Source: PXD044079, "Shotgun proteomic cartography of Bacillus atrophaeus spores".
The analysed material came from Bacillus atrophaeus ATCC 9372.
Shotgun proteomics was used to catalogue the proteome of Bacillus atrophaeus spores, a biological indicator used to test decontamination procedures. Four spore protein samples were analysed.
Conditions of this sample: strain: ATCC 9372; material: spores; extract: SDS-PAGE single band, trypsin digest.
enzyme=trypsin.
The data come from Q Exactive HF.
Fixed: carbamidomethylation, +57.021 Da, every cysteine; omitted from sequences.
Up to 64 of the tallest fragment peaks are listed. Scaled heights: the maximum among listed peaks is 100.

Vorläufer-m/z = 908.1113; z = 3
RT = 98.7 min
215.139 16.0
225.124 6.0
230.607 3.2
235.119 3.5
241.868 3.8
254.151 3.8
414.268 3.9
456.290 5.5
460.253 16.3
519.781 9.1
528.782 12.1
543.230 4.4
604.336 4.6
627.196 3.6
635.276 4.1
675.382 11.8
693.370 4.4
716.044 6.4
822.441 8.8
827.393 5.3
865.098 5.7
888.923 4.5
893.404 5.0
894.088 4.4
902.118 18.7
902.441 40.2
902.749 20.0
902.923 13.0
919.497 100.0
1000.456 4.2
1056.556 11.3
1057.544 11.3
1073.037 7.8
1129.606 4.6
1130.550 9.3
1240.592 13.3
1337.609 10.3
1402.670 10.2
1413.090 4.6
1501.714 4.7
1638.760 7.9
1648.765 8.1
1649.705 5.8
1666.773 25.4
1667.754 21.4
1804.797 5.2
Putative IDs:
#1 ELGYDFNGGRLDETVHPFATTINR [probable, 90%]
Formula: C120H180N34O39
Precursor error: -1.0 ppm
Cleavages seen: 10 of 23
Protein's organism: Bacillus atrophaeus
Measured neutral mass: 2721.312 Da
Assigned peaks:
  215.139 a2
  225.124 b2-H2O
  235.119 int HP
  460.253 y8 2+
  519.781 y9-H2O 2+
  528.782 y9 2+
  604.336 y5
  675.382 y6
  693.370 y12 2+
  822.441 y7
  865.098 y23 3+
  893.404 b16-H2O 2+
  902.118 p-H2O 3+
  902.441 p-NH3 3+
  919.497 y8
  1056.556 y9
  1073.037 y19 2+
  1130.550 y20 2+
  1240.592 y22 2+
  1337.609 b12
  1648.765 b15-H2O
  1666.773 b15